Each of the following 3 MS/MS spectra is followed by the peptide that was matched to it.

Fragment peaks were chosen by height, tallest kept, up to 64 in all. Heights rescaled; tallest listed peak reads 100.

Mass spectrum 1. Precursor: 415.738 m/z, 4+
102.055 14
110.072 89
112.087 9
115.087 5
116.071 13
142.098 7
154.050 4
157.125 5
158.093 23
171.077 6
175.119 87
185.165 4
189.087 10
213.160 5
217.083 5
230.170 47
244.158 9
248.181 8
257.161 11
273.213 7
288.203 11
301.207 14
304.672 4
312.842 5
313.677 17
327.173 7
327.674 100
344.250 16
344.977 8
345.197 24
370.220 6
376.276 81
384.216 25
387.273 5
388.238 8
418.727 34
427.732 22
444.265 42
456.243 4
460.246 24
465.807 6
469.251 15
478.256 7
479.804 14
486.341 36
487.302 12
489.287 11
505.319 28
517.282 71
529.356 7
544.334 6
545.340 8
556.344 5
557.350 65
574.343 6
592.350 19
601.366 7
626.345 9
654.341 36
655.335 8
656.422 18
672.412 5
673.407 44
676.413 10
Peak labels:
- 376.28: y1 +K[TMT6plex]
- 505.32: y2 +E
- 592.35: y3 +S
- 301.21: b1 +[TMT6plex]-A
- 388.24: b2 +S
- 517.28: b3 +E
- 654.34: b4 +H
- 327.67: b4 2+
- 384.22: b5 2+ +L
- 427.73: b6 2+ +S
- 478.26: b7 2+ +T
- 244.16: y2-H2O 2+
- 574.34: y3-H2O
- 418.73: b6-H2O 2+
- 469.25: b7-H2O 2+
- 273.21: a1
- 489.29: a3
- 626.35: a4
- 171.08: int. ST-H2O
- 189.09: int. ST
- 217.08: int. SE
- 102.06: imm. E
- 110.07: imm. H
- 230.17: intact tag
Proposed sequence: [TMT6plex]-ASEHLSTLSEK[TMT6plex]
Confidence: 99%
PTMs: a TMT 6/10/11-plex tag on the N-terminus and a TMT 6/10/11-plex tag on K11 | Intensity explained: 53% | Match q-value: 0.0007 | Precursor neutral mass: 1658.923 Da

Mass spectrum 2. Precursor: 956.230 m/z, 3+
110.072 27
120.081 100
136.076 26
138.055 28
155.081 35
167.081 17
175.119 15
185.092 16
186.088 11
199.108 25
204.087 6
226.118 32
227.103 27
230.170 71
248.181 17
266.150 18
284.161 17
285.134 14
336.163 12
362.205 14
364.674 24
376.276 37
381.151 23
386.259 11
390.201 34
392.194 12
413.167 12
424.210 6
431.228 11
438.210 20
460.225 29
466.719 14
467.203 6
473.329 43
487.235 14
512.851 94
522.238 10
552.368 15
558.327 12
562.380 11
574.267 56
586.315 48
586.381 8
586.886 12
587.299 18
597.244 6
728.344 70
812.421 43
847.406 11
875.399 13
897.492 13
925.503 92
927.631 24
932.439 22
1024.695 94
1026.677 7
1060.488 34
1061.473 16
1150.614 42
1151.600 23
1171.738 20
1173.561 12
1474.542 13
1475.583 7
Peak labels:
- 376.28: y1 +K[TMT6plex]
- 473.33: y2 +P
- 927.63: y4 +PK[TMT6plex]
- 1024.70: y5 +P
- 512.85: y5 2+
- 586.38: y6 2+ +F
- 390.20: b1 +[TMT6plex]-C[Carbamidomethyl]
- 586.32: b3 +PV
- 812.42: b5 +PE
- 925.50: b6 +L
- 362.21: a1
- 558.33: a3
- 266.15: int. PSV-H2O
- 284.16: int. PSV
- 431.23: int. PSVF
- 552.37: int. PPK[TMT6plex]
- 120.08: imm. F
- 230.17: intact tag
Proposed sequence: [TMT6plex]-C[Carbamidomethyl]PVPELLGGPSVFIFPPK[TMT6plex]PK[TMT6plex]
Confidence: 90%
PTMs: a TMT 6/10/11-plex tag on the N-terminus, carbamidomethylation on C1, a TMT 6/10/11-plex tag on K18 and a TMT 6/10/11-plex tag on K20 | Intensity explained: 46% | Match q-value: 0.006 | Precursor neutral mass: 2865.668 Da

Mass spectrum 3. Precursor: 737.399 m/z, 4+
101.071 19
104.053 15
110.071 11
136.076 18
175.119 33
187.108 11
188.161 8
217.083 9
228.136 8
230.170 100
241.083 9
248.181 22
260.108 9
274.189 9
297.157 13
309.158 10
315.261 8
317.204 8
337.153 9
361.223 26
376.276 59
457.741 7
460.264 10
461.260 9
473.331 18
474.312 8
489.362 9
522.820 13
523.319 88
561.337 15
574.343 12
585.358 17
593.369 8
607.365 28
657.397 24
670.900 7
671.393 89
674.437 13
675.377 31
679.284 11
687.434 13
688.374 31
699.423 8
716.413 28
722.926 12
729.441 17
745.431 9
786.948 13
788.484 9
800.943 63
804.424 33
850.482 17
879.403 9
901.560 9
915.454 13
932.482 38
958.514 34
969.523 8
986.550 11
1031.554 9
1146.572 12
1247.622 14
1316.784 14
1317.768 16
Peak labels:
- 175.12: y1 +R
- 274.19: y2 +V
- 361.22: y3 +S
- 474.31: y4 +I
- 561.34: y5 +S
- 675.38: y6 +N
- 804.42: y7 +E
- 932.48: y8 +Q
- 1031.55: y9 +V
- 1146.57: y10 +D
- 1247.62: y11 +T
- 460.26: b2 +[TMT6plex]-TE
- 688.37: b4 +ID
- 523.32: b5 2+ +K[TMT6plex]
- 607.37: b7 2+ +PA
- 671.39: b8 2+ +Q
- 800.94: b10 2+ +MQ
- 850.48: b11 2+ +V
- 958.51: b13 2+ +TD
- 915.45: y8-NH3
- 457.74: y8-H2O 2+
- 187.11: int. SV
- 217.08: int. TD
- 228.14: int. QV
- 260.11: int. QM
- 297.16: int. PAQ
- 101.07: imm. Q
- 104.05: imm. M
- 230.17: intact tag
Proposed sequence: [TMT6plex]-TEIDK[TMT6plex]PAQMQVTDVQENSISVR
Confidence: 99%
PTMs: a TMT 6/10/11-plex tag on the N-terminus and a TMT 6/10/11-plex tag on K5 | Intensity explained: 62% | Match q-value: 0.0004 | Precursor neutral mass: 2945.567 Da
Another precursor seems to contribute: [TMT6plex]-SGSLLNNAIK[TMT6plex], charge 2, m/z 737.96; its peaks: y1 376.28, b3 461.26, y2 489.36, b4 574.34, y4 674.44, y5 788.48, b8 986.55

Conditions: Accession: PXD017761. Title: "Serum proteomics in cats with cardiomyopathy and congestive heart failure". This one is from Felis catus. Recorded for this sample: material: serum. Digestion of the proteins employed trypsin. The peptides were measured on Q Exactive.